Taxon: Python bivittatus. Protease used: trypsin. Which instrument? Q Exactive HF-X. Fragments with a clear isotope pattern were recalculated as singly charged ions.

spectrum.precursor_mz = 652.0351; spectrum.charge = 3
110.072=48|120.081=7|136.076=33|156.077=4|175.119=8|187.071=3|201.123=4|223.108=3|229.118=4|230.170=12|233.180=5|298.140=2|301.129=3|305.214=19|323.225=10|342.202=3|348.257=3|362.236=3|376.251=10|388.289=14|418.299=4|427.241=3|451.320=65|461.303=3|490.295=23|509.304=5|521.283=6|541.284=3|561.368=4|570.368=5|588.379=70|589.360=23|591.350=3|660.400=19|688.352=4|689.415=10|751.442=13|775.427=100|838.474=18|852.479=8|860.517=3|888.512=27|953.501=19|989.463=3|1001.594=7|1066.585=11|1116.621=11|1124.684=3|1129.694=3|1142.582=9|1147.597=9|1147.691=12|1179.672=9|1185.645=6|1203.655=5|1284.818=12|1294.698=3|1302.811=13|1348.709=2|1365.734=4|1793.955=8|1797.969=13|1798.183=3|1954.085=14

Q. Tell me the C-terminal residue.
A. It is lysine (K).

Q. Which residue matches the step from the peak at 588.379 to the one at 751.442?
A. Peak-to-peak difference 163.063; matches tyrosine (Y), residue mass 163.063.

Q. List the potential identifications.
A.
  [TMTpro]-ANVADILDSYHK[TMTpro], 99%

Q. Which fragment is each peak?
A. 110.072 = H immonium; 136.076 = Y immonium; 187.071 = int(AD); 201.123 = int(DI-28); 229.118 = int(DI); 301.129 = int(YH); 305.214 = intact tag; 342.202 = int(DIL); 348.257 = a1; 376.251 = b1; 451.320 = y1; 490.295 = b2; 561.368 = a3; 570.368 = y2-18; 588.379 = y2; 589.360 = b3; 660.400 = b4; 751.442 = y3; 775.427 = b5; 838.474 = y4; 860.517 = a6; 888.512 = b6; 953.501 = y5; 1001.594 = b7; 1066.585 = y6; 1116.621 = b8; 1179.672 = y7; 1185.645 = b9-18; 1203.655 = b9; 1294.698 = y8; 1348.709 = b10-18; 1365.734 = y9; 1954.085 = precursor

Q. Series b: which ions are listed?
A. b1, b2, b3, b4, b5, b6, b7, b8 and b9.

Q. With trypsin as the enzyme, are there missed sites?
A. There are none.

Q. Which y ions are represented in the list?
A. y1, y2, y3, y4, y5, y6, y7, y8 and y9.

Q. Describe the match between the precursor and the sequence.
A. A theoretical m/z of 652.0345 puts the error at +0.9 ppm.